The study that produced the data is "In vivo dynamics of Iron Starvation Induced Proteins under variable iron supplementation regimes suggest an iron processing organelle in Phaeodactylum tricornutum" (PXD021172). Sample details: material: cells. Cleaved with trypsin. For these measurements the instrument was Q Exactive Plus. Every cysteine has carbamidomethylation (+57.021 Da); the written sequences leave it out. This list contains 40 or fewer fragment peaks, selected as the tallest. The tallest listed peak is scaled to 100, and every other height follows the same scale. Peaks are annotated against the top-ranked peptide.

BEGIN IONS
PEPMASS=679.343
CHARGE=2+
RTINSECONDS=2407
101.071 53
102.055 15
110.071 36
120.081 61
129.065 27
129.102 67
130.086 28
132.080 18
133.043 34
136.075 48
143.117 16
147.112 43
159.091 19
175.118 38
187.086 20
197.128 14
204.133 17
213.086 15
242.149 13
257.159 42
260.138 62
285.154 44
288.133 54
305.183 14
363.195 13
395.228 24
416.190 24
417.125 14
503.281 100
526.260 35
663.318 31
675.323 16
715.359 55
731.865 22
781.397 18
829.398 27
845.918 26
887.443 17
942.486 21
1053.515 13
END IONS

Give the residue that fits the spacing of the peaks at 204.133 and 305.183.
The observed gap, 101.050, agrees with the residue mass of threonine (T), 101.048.

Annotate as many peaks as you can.
147.112 → y1
204.133 → y2
305.183 → y3
503.281 → y5
715.359 → y7
829.398 → y8
942.486 → y9
288.133 → b2
416.190 → b3
129.102 → y1-H2O
130.086 → y1-NH3
260.138 → a2
101.071 → immonium Q
159.091 → immonium W

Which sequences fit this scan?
{"TWQLNPDPTTGK": 0.99}